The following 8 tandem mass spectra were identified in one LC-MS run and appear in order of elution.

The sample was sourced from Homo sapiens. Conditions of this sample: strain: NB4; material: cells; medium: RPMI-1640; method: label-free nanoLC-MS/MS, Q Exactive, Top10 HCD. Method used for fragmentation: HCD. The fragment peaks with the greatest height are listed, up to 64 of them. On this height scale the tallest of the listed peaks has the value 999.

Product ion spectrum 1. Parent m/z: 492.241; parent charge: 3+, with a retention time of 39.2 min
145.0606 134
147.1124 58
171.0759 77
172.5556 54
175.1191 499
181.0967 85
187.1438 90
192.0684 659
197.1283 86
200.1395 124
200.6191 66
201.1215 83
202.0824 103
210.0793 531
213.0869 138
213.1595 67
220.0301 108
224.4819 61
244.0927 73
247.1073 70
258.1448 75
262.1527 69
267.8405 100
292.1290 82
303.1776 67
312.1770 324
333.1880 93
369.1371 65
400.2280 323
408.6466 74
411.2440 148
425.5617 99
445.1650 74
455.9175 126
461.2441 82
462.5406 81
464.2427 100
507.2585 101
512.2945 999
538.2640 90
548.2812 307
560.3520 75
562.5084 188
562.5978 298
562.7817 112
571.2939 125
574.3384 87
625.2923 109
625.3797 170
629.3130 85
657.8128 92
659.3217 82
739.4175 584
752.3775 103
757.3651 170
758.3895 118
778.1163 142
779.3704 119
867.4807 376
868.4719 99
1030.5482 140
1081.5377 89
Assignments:
| m/z | ion |
|---|---|
| 175.12 | y_1 |
| 312.18 | y_2 |
| 411.24 | y_3 |
| 512.29 | y_4 |
| 625.38 | y_5 |
| 739.42 | y_6 |
| 867.48 | y_7 |
| 1030.55 | y_8 |
| 145.06 | b_2 |
| 202.08 | b_3 |
| 445.17 | b_5 |
| 507.26 | y_8-NH3++ |
| 571.29 | y_9-NH3++ |
Plausible peptides:
* SGGDQYQNITVHR 99%
Cleavages seen: 10 of 12
Precursor neutral mass: 1473.701 Da

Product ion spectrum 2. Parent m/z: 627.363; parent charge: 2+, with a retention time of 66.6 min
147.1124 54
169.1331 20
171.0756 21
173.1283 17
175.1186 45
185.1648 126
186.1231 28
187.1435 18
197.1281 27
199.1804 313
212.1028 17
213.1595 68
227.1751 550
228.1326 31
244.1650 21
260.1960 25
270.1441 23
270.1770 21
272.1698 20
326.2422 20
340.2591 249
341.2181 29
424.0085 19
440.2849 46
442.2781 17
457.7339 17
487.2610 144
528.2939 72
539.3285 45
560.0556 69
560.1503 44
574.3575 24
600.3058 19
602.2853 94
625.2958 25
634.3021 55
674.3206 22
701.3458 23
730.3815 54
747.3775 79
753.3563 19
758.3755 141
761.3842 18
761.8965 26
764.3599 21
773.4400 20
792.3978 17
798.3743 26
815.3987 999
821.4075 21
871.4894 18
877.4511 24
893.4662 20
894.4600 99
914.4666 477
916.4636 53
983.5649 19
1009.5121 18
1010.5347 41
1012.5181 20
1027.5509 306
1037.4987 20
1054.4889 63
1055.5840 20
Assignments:
| m/z | ion |
|---|---|
| 175.12 | y_1 |
| 272.17 | y_2 |
| 487.26 | y_4 |
| 602.29 | y_5 |
| 758.38 | y_7 |
| 815.40 | y_8 |
| 914.47 | y_9 |
| 457.73 | y_9++ |
| 1027.55 | y_10 |
| 227.18 | b_2 |
| 340.26 | b_3 |
| 798.37 | y_8-NH3 |
| 199.18 | a_2 |
| 185.16 | int. LV-CO |
| 213.16 | int. LV |
| 326.24 | int. LLV |
Plausible peptides:
* LLLVGGVDQSPR 99%
Cleavages seen: 8 of 11
Precursor neutral mass: 1252.711 Da

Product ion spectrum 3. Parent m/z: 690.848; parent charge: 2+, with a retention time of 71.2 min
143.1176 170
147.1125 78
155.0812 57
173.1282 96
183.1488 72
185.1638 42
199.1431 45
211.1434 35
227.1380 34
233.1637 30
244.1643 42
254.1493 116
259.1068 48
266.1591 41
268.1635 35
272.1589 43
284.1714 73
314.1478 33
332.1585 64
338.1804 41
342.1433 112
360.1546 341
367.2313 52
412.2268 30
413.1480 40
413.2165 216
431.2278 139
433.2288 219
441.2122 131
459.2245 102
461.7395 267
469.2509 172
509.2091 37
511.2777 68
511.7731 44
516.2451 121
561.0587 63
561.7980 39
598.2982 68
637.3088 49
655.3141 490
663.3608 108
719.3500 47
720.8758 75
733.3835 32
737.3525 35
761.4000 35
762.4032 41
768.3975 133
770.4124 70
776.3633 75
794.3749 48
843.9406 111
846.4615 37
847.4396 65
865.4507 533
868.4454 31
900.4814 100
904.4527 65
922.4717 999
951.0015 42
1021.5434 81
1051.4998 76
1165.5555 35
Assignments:
| m/z | ion |
|---|---|
| 147.11 | y_1 |
| 284.17 | y_2 |
| 412.23 | y_4 |
| 469.25 | y_5 |
| 598.30 | y_6 |
| 655.31 | y_7 |
| 768.40 | y_8 |
| 865.45 | y_9 |
| 433.23 | y_9++ |
| 922.47 | y_10 |
| 461.74 | y_10++ |
| 1021.54 | y_11 |
| 511.28 | y_11++ |
| 561.80 | y_12++ |
| 259.11 | b_2 |
| 360.15 | b_3 |
| 459.22 | b_4 |
| 516.25 | b_5 |
| 266.16 | y_2-H2O |
| 338.18 | y_3-NH3 |
| 637.31 | y_7-H2O |
| 847.44 | y_9-H2O |
| 342.14 | b_3-H2O |
| 441.21 | b_4-H2O |
| 332.16 | a_3 |
| 431.23 | a_4 |
| 155.08 | int. GP |
| 183.15 | int. PL-CO |
| 211.14 | int. PL |
| 254.15 | int. VGP |
| 268.16 | int. GPL |
| 367.23 | int. VGPL |
Plausible peptides:
* (pyro)-QFTVGPLGEGGAHK 99%
Cleavages seen: 11 of 13
Precursor neutral mass: 1379.681 Da

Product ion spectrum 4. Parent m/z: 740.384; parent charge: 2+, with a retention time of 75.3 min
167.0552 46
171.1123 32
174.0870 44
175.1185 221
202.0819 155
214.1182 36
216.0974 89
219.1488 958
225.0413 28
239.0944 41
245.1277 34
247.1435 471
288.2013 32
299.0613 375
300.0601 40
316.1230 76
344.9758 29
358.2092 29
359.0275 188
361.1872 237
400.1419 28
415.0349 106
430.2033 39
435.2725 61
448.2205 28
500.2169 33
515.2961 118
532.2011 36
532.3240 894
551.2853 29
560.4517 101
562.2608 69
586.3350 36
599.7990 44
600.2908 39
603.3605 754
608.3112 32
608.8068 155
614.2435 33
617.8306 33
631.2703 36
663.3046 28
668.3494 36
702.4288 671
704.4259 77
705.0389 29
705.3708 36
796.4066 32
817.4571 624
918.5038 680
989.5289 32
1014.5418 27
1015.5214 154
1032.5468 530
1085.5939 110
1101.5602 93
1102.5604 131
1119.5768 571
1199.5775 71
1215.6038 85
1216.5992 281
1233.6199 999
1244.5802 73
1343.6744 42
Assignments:
| m/z | ion |
|---|---|
| 175.12 | y_1 |
| 288.20 | y_2 |
| 435.27 | y_3 |
| 532.32 | y_4 |
| 603.36 | y_5 |
| 702.43 | y_6 |
| 817.46 | y_7 |
| 918.50 | y_8 |
| 1032.55 | y_9 |
| 1119.58 | y_10 |
| 1233.62 | y_11 |
| 247.14 | b_2 |
| 361.19 | b_3 |
| 448.22 | b_4 |
| 562.26 | b_5 |
| 663.30 | b_6 |
| 515.30 | y_4-NH3 |
| 586.34 | y_5-NH3 |
| 1014.54 | y_9-H2O |
| 1015.52 | y_9-NH3 |
| 1101.56 | y_10-H2O |
| 1102.56 | y_10-NH3 |
| 551.29 | y_10-H2O++ |
| 1215.60 | y_11-H2O |
| 1216.60 | y_11-NH3 |
| 608.31 | y_11-H2O++ |
| 608.81 | y_11-NH3++ |
| 430.20 | b_4-H2O |
| 219.15 | a_2 |
| 171.11 | int. VA |
| 174.09 | int. NS-CO |
| 202.08 | int. NS |
| 214.12 | int. VN |
| 216.10 | int. NT |
| 245.13 | int. PF |
| 316.12 | int. NSN |
| 358.21 | int. PFL |
Plausible peptides:
* FVNSNTDVAPFLR 99%
Cleavages seen: 11 of 12
Precursor neutral mass: 1478.753 Da

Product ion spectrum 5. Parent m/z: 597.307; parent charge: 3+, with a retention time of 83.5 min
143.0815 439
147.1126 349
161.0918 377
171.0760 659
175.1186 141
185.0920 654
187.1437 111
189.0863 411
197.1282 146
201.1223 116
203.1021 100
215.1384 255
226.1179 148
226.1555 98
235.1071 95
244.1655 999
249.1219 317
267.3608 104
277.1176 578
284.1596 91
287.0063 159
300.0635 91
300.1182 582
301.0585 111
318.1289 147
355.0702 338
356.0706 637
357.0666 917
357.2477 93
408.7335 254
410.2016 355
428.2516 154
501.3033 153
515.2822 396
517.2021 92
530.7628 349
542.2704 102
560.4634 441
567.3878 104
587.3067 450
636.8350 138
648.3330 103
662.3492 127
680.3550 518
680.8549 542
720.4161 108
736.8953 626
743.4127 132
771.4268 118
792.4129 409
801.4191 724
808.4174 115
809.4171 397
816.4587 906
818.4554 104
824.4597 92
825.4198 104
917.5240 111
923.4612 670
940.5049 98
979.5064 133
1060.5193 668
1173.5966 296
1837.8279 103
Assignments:
| m/z | ion |
|---|---|
| 147.11 | y_1 |
| 244.17 | y_2 |
| 428.25 | y_4 |
| 515.28 | y_5 |
| 662.35 | y_6 |
| 809.42 | y_7 |
| 923.46 | y_8 |
| 1060.52 | y_9 |
| 530.76 | y_9++ |
| 1173.60 | y_10 |
| 587.31 | y_10++ |
| 636.84 | y_11++ |
| 680.36 | y_12++ |
| 736.90 | y_13++ |
| 801.42 | y_14++ |
| 189.09 | b_2 |
| 318.13 | b_3 |
| 226.16 | y_2-H2O |
| 792.41 | y_14-H2O++ |
| 171.08 | b_2-H2O |
| 300.12 | b_3-H2O |
| 161.09 | a_2 |
| 185.09 | int. SP |
| 201.12 | int. LS |
| 235.11 | int. FS |
| 680.85 | y_12++ isotope |
Plausible peptides:
* STELSVLHNFFSPSPK 99%
Cleavages seen: 13 of 15
Precursor neutral mass: 1788.899 Da

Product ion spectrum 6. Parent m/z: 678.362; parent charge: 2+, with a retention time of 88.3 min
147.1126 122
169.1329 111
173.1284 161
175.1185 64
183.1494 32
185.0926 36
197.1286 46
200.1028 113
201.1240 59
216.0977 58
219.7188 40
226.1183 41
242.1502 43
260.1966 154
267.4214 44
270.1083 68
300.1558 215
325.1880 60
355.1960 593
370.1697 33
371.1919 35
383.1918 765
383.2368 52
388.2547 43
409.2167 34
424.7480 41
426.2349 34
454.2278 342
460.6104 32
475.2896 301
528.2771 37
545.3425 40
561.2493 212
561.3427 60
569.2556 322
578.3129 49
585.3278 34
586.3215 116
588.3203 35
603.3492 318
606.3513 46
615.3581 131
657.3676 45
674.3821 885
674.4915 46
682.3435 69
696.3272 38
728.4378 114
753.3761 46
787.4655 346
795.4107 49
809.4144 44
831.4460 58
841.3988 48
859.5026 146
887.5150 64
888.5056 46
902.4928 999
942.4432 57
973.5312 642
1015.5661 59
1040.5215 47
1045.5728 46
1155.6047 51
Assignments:
| m/z | ion |
|---|---|
| 147.11 | y_1 |
| 260.20 | y_2 |
| 388.25 | y_3 |
| 475.29 | y_4 |
| 603.35 | y_5 |
| 674.38 | y_6 |
| 787.47 | y_7 |
| 902.49 | y_8 |
| 973.53 | y_9 |
| 270.11 | b_3 |
| 383.19 | b_4 |
| 454.23 | b_5 |
| 569.26 | b_6 |
| 682.34 | b_7 |
| 753.38 | b_8 |
| 586.32 | y_5-NH3 |
| 355.20 | a_4 |
| 426.23 | a_5 |
| 200.10 | int. AQ |
| 216.10 | int. QS |
| 242.15 | int. QL |
| 300.16 | int. LAD |
| 371.19 | int. ALAD |
Plausible peptides:
* (pyro)-QSALADIAQSQLK 99%
Cleavages seen: 10 of 12
Precursor neutral mass: 1354.709 Da

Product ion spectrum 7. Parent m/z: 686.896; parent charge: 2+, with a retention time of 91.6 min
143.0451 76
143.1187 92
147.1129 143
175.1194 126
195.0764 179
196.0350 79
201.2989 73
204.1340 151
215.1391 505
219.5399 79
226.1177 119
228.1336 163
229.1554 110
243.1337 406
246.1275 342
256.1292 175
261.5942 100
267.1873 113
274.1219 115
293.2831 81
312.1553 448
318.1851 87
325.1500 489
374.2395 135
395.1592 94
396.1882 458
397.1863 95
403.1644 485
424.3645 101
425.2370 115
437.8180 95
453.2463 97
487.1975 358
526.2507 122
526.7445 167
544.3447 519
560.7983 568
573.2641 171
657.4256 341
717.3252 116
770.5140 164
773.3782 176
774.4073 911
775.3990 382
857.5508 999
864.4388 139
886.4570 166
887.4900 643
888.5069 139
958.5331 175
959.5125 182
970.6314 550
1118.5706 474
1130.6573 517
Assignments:
| m/z | ion |
|---|---|
| 147.11 | y_1 |
| 204.13 | y_2 |
| 374.24 | y_4 |
| 544.34 | y_6 |
| 657.43 | y_7 |
| 770.51 | y_8 |
| 857.55 | y_9 |
| 970.63 | y_10 |
| 1130.66 | y_11 |
| 243.13 | b_2 |
| 403.16 | b_3 |
| 215.14 | a_2 |
| 228.13 | int. AVG |
Plausible peptides:
* IEC(cam)ISLIGLAVGK 99%
Cleavages seen: 9 of 12
Precursor neutral mass: 1371.777 Da

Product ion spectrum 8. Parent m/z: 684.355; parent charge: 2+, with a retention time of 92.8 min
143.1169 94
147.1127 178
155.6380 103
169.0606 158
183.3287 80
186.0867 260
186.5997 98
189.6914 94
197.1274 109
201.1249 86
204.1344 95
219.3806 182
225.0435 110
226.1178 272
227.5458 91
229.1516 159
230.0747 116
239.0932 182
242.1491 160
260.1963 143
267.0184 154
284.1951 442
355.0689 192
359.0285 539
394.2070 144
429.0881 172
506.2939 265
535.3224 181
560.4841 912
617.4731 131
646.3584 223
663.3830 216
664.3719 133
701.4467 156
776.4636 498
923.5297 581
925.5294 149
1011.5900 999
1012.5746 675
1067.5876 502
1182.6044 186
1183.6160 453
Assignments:
| m/z | ion |
|---|---|
| 147.11 | y_1 |
| 260.20 | y_2 |
| 535.32 | y_4 |
| 663.38 | y_5 |
| 776.46 | y_6 |
| 923.53 | y_7 |
| 1067.59 | y_9 |
| 1182.60 | y_10 |
| 186.09 | b_2 |
| 646.36 | y_5-NH3 |
| 169.06 | b_2-NH3 |
Plausible peptides:
* ANDGSFLQQFLK 99%
Cleavages seen: 8 of 11
Precursor neutral mass: 1366.695 Da